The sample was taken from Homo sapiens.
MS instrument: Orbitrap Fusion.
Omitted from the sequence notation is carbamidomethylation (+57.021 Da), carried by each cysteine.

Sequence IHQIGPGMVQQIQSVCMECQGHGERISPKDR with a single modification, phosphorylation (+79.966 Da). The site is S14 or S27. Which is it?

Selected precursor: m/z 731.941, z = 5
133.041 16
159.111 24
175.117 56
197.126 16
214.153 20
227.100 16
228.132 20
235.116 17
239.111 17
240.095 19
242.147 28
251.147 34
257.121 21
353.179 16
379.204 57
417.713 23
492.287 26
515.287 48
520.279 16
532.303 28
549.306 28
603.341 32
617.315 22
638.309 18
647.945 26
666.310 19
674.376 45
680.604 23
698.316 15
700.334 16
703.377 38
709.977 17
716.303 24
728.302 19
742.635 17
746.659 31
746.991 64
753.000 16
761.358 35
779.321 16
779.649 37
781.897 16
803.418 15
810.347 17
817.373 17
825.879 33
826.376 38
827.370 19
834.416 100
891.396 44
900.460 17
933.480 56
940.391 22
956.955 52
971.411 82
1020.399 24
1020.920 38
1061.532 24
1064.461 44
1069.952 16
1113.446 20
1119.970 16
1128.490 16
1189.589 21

What is seen for y16³⁺ at 680.604, y15²⁺ at 940.391 and y16²⁺ at 1020.399 fits S27 and does not fit S14. The location is S27: IHQIGPGMVQQIQSVCMECQGHGERIS[+79.9663]PKDR.

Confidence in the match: 0.99
Interpreted peaks:
834.416,b8
971.411,y16-H3PO4²⁺
379.204,b3
933.480,b9
175.117,y1
515.287,y4
891.396,y15-H3PO4²⁺
1064.461,y18-H3PO4²⁺
703.377,b7
826.376,y14-H3PO4²⁺+i
761.358,y13-H3PO4²⁺
251.147,b2
825.879,y14-H3PO4²⁺
242.147,QI internal
549.306,b5
492.287,b4
1020.399,y16²⁺
1061.532,b10
680.604,y16³⁺
417.713,b8²⁺
940.391,y15²⁺
617.315,y11-H3PO4²⁺
1189.589,b11
257.121,QQ internal
228.132,VQ internal
214.153,QI-CO internal
1113.446,y18²⁺
666.310,y11²⁺
810.347,y13²⁺
742.635,y18³⁺
1069.952,y17²⁺
520.279,y9-H3PO4²⁺
1128.490,y19-H3PO4²⁺
133.041,immonium C(cam)